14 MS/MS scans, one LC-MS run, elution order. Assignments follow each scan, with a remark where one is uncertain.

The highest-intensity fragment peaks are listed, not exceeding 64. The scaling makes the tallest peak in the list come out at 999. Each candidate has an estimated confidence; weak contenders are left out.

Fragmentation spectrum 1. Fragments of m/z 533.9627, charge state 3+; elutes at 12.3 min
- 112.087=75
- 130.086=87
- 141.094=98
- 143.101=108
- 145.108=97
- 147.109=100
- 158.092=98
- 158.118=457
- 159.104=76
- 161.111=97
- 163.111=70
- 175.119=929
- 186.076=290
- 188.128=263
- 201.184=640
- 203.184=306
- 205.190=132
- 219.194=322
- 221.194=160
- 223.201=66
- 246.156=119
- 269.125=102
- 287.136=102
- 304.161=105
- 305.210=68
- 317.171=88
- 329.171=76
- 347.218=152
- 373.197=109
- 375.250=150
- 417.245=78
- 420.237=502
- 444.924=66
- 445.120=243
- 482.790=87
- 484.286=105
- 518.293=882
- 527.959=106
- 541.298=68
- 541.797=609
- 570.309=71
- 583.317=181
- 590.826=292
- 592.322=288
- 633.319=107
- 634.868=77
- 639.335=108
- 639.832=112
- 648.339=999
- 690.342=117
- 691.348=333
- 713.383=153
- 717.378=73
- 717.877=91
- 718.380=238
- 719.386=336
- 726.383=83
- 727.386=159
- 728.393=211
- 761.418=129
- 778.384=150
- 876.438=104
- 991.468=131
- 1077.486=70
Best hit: (itraq8)-DDK(itraq8)DTIER
Conf.: very high, 99%
Chemical formula: C53[13C]14H114N18[15N]2O24
Annotation: 175.119 y1, 518.293 y4, 541.797 b4++, 420.237 b1, 590.826 y7++, 592.322 b5++, 583.317 b5-H2O++, 713.383 b7++, 633.319 y5, 527.959 prec-H2O+++, 484.286 b3++, 304.161 y2, 287.136 y2-NH3, 158.092 y1-NH3, 417.245 y3, 112.087 imm(R-NH3), 305.210 whole tag

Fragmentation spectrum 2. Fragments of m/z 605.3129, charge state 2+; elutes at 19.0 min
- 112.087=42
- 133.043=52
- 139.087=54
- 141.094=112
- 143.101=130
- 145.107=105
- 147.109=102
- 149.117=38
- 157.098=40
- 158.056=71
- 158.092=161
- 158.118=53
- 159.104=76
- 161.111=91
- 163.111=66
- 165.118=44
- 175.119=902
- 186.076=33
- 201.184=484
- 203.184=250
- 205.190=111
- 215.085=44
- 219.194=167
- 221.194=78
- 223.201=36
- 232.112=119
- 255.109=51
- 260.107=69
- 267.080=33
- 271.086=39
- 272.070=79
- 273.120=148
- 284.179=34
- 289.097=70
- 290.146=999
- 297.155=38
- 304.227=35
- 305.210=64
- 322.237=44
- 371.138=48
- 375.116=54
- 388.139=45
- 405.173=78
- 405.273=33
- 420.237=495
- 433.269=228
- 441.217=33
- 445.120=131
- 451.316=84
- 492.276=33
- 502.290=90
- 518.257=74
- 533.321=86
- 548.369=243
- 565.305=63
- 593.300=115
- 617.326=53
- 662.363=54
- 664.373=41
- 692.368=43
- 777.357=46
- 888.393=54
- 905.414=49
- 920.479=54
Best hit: (itraq8)-QC(cam)VIDDR
Conf.: very high, 99%
Chemical formula: C42[13C]7H84N15[15N]O17S
Annotation: 290.146 y2, 175.119 y1, 433.269 b1, 158.092 y1-NH3, 273.120 y2-NH3, 232.112 internal-C(cam)V-CO, 593.300 b2, 405.173 y3, 518.257 y4, 260.107 internal-C(cam)V, 305.210 whole tag, 565.305 a2, 920.479 b5, 617.326 y5, 133.043 imm(C(cam)), 777.357 y6, 692.368 b3, 112.087 imm(R-NH3), 664.373 a3, 405.273 a1

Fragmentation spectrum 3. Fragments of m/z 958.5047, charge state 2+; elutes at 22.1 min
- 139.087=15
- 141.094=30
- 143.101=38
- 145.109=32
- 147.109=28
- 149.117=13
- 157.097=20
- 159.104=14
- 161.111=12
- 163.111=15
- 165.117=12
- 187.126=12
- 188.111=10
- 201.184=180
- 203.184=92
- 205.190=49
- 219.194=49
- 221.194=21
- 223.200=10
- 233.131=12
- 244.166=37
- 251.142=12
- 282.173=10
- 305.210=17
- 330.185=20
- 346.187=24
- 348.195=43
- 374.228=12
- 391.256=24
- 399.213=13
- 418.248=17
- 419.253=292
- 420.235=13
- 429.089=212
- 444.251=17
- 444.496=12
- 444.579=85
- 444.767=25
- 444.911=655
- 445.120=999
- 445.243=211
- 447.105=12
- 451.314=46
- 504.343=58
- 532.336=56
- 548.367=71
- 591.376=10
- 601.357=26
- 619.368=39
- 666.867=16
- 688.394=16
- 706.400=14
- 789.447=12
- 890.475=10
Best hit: (itraq8)-NLSSTTEDESPK(itraq8)
Conf.: very high, 99%
Chemical formula: C66[13C]14H134N20[15N]2O31
Annotation: 419.253 b1, 548.367 y2, 504.343 a2, 532.336 b2, 451.314 y1, 619.368 b3, 601.357 b3-H2O, 391.256 a1, 305.210 whole tag, 688.394 b4-H2O, 706.400 b4, 591.376 a3, 890.475 b6-H2O

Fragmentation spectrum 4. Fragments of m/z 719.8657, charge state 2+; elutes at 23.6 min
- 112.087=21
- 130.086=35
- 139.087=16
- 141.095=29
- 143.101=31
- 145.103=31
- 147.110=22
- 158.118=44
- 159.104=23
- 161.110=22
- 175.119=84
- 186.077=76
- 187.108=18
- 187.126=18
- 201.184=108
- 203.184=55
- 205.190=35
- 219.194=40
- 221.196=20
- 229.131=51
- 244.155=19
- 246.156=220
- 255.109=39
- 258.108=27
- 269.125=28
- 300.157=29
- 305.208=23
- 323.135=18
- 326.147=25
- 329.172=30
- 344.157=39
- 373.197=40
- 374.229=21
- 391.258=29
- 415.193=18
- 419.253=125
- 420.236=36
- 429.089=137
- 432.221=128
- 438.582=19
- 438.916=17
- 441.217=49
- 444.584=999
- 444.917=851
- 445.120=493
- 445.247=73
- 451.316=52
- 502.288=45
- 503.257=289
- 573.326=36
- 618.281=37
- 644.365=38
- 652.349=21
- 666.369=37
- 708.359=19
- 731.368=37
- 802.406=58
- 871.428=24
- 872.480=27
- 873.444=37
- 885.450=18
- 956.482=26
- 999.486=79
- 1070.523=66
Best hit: unknown

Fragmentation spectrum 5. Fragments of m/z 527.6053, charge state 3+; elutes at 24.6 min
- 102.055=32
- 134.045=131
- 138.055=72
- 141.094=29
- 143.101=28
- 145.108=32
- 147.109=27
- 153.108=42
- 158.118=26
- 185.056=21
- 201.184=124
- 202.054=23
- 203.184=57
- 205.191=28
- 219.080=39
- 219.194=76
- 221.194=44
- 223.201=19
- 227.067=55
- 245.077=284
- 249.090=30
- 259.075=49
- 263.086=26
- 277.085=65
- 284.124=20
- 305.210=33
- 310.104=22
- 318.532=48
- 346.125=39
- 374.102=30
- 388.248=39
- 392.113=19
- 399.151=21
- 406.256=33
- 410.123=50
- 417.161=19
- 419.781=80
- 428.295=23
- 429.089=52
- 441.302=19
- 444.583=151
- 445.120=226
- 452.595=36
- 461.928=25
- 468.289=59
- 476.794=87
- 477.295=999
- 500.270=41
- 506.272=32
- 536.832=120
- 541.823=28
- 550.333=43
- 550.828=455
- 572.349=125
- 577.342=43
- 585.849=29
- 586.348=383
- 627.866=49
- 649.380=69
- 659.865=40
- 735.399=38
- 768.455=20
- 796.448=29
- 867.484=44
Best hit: (itraq8)-TK(itraq8)DFAM(ox)ED
Conf.: very high, 99%
Chemical formula: C54[13C]14H109N15[15N]2O23S
Annotation: 477.295 b3++, 550.828 b4++, 586.348 b5++, 245.077 y2-H2O, 134.045 y1, 419.781 b2++, 277.085 internal-M(ox)E, 468.289 b3-H2O++, 410.123 y3, 259.075 internal-M(ox)E-H2O, 577.342 b5-H2O++, 659.865 b6++, 219.080 internal-AM(ox), 346.125 y3-CH4SO, 406.256 b1, 305.210 whole tag, 506.272 prec-CH4SO+++, 102.055 imm(E), 249.090 internal-M(ox)E-CO, 541.823 b4-H2O++, 263.086 y2, 417.161 y4-CH4SO, 392.113 y3-H2O

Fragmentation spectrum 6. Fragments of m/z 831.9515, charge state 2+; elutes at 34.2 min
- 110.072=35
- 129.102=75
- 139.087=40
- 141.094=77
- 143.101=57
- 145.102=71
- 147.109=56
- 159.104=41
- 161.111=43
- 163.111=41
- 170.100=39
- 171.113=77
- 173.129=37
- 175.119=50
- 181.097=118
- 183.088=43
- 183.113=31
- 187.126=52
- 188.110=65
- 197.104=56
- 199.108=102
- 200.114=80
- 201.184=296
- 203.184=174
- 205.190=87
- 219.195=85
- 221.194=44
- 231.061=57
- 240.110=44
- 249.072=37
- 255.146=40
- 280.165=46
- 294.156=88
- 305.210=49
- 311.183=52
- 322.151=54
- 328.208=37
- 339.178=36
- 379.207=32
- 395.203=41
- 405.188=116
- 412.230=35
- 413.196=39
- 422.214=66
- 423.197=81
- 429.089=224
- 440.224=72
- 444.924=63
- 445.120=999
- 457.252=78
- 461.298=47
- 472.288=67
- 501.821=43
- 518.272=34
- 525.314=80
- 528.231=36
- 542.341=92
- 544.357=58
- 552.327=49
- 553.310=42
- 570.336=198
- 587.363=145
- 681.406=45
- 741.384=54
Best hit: no confident match

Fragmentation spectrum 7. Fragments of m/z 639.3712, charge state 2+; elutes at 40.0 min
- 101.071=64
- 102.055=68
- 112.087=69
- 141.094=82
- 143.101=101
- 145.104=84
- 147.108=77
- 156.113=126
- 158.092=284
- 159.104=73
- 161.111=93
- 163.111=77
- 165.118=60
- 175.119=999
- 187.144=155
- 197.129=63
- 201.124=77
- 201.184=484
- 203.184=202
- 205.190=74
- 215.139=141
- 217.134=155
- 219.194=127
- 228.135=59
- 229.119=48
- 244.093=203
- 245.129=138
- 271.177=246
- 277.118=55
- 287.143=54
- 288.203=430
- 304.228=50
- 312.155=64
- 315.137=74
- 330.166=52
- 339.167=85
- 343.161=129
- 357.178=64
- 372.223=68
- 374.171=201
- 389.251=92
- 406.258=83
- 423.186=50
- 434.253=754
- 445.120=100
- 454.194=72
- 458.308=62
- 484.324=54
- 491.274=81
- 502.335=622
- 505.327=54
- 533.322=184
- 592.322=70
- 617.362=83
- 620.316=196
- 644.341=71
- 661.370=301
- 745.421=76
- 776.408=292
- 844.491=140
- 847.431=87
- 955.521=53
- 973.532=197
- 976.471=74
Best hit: (itraq8)-EVQDLTLR
Conf.: very high, 99%
Chemical formula: C48[13C]7H96N15[15N]O18
Annotation: 175.119 y1, 434.253 b1, 502.335 y4, 288.203 y2, 776.408 b4, 158.092 y1-NH3, 271.177 y2-NH3, 244.093 internal-QD, 533.322 b2, 187.144 internal-LT-CO, 215.139 internal-LT, 844.491 y7, 343.161 internal-VQD, 389.251 y3, 617.362 y5, 406.258 a1, 201.124 internal-DL-CO, 745.421 y6, 112.087 imm(R-NH3), 102.055 imm(E), 372.223 y3-NH3, 357.178 internal-QDL, 312.155 internal-DLT-H2O, 101.071 imm(Q), 197.129 internal-LT-H2O, 228.135 internal-VQ, 484.324 y4-H2O, 505.327 a2, 330.166 internal-DLT, 229.119 internal-DL

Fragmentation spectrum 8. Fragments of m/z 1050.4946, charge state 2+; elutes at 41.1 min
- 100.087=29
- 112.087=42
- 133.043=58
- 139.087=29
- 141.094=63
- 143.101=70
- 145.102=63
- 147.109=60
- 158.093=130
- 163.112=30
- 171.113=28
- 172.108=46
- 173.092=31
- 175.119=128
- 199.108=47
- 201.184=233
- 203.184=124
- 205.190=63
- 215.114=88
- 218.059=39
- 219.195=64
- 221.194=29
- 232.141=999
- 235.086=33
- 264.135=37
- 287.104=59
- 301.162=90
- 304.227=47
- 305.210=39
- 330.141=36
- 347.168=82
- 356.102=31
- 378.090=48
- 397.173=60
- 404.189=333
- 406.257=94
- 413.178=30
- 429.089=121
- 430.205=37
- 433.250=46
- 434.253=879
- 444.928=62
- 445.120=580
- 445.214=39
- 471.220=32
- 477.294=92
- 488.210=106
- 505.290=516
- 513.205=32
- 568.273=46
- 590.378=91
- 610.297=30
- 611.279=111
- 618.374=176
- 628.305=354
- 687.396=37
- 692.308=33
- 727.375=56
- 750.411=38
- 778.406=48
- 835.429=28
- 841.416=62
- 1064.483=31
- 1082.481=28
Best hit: (itraq8)-EALC(cam)GC(cam)SINVPTM(ox)DGR
Conf.: very high, 99%
Chemical formula: C77[13C]7H142N25[15N]O30S3
Annotation: 232.141 y2, 434.253 b1, 505.290 b2, 628.305 y6-CH4SO, 618.374 b3, 158.093 y1-NH3, 175.119 y1, 406.257 a1, 477.294 a2, 590.378 a3, 215.114 y2-NH3, 347.168 y3, 841.416 y8-CH4SO, 133.043 imm(C(cam)), 727.375 y7-CH4SO, 378.090 internal-C(cam)GC(cam), 778.406 b4, 199.108 internal-PT, 112.087 imm(R-NH3), 445.214 internal-VPTM(ox), 305.210 whole tag, 218.059 internal-C(cam)G, 750.411 a4, 430.205 y4-CH4SO, 330.141 y3-NH3, 692.308 y6, 1064.483 b7-H2O, 835.429 b5, 1082.481 b7, 171.113 internal-PT-CO

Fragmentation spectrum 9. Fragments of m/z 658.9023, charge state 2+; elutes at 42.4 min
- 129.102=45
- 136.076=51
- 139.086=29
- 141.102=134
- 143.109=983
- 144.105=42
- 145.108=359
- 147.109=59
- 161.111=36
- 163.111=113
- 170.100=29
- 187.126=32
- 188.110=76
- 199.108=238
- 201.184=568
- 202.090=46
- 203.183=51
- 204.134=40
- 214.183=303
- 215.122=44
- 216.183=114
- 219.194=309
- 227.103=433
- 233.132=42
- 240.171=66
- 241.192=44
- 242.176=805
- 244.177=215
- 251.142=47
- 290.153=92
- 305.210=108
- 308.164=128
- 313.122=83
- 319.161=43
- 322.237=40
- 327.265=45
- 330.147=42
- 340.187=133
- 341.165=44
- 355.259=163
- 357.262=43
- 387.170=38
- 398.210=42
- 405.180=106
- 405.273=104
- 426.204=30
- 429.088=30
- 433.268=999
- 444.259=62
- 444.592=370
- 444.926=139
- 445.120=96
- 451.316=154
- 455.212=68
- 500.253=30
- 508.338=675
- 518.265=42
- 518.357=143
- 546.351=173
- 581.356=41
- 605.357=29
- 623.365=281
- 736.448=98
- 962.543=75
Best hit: unknown

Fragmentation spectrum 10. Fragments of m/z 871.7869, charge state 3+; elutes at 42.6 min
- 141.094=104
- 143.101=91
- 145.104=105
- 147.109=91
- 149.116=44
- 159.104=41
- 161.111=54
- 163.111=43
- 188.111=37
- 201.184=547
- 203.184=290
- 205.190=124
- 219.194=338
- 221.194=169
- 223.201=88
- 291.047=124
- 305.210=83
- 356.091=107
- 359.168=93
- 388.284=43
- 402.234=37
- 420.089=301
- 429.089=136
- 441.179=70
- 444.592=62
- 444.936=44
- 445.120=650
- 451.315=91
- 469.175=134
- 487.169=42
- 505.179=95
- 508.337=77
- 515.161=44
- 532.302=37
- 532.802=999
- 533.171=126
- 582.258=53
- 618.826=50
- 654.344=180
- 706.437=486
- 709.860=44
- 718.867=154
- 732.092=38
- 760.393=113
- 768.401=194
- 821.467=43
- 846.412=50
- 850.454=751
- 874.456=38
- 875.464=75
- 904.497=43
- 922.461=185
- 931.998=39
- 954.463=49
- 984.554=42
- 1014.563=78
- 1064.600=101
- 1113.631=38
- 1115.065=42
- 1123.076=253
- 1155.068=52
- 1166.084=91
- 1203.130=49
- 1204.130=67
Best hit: no confident match

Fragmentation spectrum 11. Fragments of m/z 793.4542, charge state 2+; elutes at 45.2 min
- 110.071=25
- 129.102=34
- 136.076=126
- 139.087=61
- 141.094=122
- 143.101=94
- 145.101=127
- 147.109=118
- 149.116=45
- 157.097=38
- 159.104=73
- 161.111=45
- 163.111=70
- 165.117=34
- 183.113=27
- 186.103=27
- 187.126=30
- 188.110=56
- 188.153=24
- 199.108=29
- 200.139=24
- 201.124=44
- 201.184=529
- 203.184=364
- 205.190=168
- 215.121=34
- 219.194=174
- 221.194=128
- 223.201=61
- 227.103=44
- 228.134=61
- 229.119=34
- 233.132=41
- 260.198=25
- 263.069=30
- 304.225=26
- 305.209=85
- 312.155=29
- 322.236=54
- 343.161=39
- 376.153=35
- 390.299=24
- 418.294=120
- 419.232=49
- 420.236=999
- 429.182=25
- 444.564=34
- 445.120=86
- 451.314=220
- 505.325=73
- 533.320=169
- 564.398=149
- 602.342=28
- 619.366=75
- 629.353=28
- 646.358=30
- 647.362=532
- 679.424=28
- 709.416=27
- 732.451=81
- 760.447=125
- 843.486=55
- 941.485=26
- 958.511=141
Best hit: (itraq8)-DLNLM(ox)DIK(itraq8)
Conf.: very high, 99%
Chemical formula: C55[13C]14H120N16[15N]2O21S
Annotation: 420.236 b1, 647.362 b3, 451.314 y1, 533.320 b2, 564.398 y2, 958.511 b6-CH4SO, 760.447 b4, 305.209 whole tag, 732.451 a4, 619.366 a3, 505.325 a2, 843.486 b5-CH4SO, 376.153 internal-LM(ox)D, 629.353 b3-H2O, 679.424 y3

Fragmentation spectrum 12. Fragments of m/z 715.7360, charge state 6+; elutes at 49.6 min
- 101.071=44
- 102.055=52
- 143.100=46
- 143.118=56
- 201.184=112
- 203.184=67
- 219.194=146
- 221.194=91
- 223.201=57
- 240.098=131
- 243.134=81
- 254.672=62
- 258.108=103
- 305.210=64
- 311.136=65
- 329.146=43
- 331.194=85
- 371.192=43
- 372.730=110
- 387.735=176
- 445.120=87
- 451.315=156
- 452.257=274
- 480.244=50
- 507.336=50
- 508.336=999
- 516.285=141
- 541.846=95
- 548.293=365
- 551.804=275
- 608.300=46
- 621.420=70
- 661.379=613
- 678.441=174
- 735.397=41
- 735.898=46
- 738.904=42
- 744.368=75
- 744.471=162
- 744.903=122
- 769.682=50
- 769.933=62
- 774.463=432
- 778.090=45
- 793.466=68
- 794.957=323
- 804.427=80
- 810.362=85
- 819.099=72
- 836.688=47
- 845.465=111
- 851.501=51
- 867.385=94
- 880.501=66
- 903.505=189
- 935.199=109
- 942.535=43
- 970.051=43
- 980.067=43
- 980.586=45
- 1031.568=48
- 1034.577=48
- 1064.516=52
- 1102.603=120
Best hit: (itraq8)-GADILEQALPVK(itraq8)DPEEGK(itraq8)PPGVEQSNGLGK(itraq8)
Conf.: high, 90%
Chemical formula: C161[13C]28H314N48[15N]4O59
Annotation: 508.336 y2, 661.379 b4, 774.463 b5, 548.293 b3, 903.505 b6, 678.441 y4, 451.315 y1, 240.098 internal-EQ-H2O, 1102.603 b8, 845.465 internal-PEEGK(itraq8), 935.199 b18+++, 258.108 internal-EQ, 243.134 internal-LE, 621.420 y3, 311.136 internal-EQA-H2O, 305.210 whole tag, 254.672 y2++, 102.055 imm(E), 480.244 internal-PPGVE, 1031.568 b7, 608.300 internal-PPGVEQ, 735.898 y12-NH3++ isotope, 101.071 imm(Q), 371.192 internal-LEQ, 329.146 internal-EQA, 980.067 b13++, 735.397 y12-NH3++

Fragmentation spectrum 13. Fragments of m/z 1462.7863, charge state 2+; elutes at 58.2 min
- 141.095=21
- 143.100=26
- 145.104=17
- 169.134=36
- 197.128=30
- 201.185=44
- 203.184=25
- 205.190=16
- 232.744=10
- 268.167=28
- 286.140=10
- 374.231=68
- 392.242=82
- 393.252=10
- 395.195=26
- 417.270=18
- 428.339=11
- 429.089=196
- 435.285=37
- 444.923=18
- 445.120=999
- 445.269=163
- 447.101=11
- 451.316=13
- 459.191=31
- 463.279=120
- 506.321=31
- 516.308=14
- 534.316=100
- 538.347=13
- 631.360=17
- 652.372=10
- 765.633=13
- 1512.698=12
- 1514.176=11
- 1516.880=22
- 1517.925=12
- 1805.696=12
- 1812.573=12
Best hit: (itraq8)-SAAPVM(ox)DLLGLDAPVAC(cam)SIANSK(itraq8)
Conf.: high, 90%
Chemical formula: C112[13C]14H214N32[15N]2O40S2
Annotation: 445.269 b2-H2O, 463.279 b2, 534.316 b3, 392.242 b1, 435.285 a2, 459.191 internal-PVM(ox)D, 506.321 a3, 268.167 internal-APV, 516.308 b3-H2O, 538.347 y2, 451.316 y1, 393.252 b1 isotope, 286.140 internal-GLD

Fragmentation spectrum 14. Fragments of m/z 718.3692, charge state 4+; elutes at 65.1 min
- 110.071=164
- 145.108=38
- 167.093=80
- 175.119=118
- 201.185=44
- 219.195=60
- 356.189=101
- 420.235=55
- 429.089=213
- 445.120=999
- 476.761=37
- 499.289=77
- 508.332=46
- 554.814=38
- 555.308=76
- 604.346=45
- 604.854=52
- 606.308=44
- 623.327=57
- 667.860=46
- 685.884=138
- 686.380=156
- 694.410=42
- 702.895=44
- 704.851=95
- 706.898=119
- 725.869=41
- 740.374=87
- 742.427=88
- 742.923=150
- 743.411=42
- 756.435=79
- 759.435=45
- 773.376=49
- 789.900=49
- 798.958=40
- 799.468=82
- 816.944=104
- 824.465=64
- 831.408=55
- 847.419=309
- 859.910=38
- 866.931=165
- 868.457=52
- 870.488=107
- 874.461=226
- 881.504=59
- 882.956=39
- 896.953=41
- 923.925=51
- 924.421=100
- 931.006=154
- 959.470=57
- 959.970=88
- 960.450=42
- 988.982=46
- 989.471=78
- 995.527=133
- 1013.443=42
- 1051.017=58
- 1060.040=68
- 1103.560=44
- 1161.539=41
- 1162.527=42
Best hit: no peptide assigned

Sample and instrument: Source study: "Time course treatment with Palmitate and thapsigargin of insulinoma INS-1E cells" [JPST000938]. The sample was obtained from Rattus rattus. Sample conditions: material: INS-1E insulinoma cells; strain: INS-1E. Proteins were proteolysed with trypsin. Tandem mass spectra were obtained on LTQ Orbitrap Velos by means of HCD fragmentation.